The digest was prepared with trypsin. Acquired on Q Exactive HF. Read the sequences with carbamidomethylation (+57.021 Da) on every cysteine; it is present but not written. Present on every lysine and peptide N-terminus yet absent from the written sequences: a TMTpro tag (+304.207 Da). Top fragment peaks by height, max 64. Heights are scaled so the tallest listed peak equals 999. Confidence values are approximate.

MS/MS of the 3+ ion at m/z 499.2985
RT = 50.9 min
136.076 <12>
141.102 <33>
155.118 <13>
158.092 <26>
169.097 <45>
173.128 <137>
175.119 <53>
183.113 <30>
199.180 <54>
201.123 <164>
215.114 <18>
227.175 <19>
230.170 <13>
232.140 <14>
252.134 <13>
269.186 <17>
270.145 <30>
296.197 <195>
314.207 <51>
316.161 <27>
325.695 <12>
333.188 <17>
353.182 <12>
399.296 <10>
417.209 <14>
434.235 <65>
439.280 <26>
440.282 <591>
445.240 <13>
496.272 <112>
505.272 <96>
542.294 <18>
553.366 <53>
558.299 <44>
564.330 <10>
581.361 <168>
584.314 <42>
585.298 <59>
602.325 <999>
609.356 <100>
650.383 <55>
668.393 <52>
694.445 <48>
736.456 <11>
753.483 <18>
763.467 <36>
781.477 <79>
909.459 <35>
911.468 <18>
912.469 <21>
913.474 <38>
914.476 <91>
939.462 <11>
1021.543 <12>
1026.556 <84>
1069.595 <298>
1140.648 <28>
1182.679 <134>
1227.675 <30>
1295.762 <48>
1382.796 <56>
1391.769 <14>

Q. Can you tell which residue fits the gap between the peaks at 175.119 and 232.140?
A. gap=57.021; residue=glycine (G); residue mass=57.021

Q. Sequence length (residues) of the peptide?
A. A total of 11 residues.

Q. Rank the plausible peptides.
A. LSILYPATTGR (0.95)

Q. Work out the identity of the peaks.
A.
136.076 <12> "imm(Y)"
141.102 <33> "?"
155.118 <13> "?"
158.092 <26> "y1-NH3"
169.097 <45> "?"
173.128 <137> "?"
175.119 <53> "y1"
183.113 <30> "?"
199.180 <54> "?"
201.123 <164> "?"
215.114 <18> "y2-NH3"
227.175 <19> "?"
230.170 <13> "?"
232.140 <14> "y2"
252.134 <13> "PAT-H2O internal"
269.186 <17> "?"
270.145 <30> "PAT internal"
296.197 <195> "SIL-H2O internal"
314.207 <51> "SIL internal"
316.161 <27> "y3-NH3"
325.695 <12> "?"
333.188 <17> "y3"
353.182 <12> "?"
399.296 <10> "?"
417.209 <14> "y4-NH3"
434.235 <65> "y4"
439.280 <26> "?"
440.282 <591> "?"
445.240 <13> "?"
496.272 <112> "?"
505.272 <96> "y5"
542.294 <18> "?"
553.366 <53> "?"
558.299 <44> "?"
564.330 <10> "?"
581.361 <168> "?"
584.314 <42> "y6-H2O"
585.298 <59> "y6-NH3"
602.325 <999> "y6"
609.356 <100> "?"
650.383 <55> "?"
668.393 <52> "?"
694.445 <48> "?"
736.456 <11> "?"
753.483 <18> "?"
763.467 <36> "?"
781.477 <79> "?"
909.459 <35> "?"
911.468 <18> "?"
912.469 <21> "?"
913.474 <38> "?"
914.476 <91> "?"
939.462 <11> "?"
1021.543 <12> "?"
1026.556 <84> "?"
1069.595 <298> "?"
1140.648 <28> "?"
1182.679 <134> "?"
1227.675 <30> "?"
1295.762 <48> "?"
1382.796 <56> "?"
1391.769 <14> "?"

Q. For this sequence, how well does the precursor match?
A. The mass error is +0.4 ppm, as the calculated m/z is 499.2983.

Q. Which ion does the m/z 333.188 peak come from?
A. Peak m/z 333.188 -> y3: the last 3 residues (TGR), charge 1+.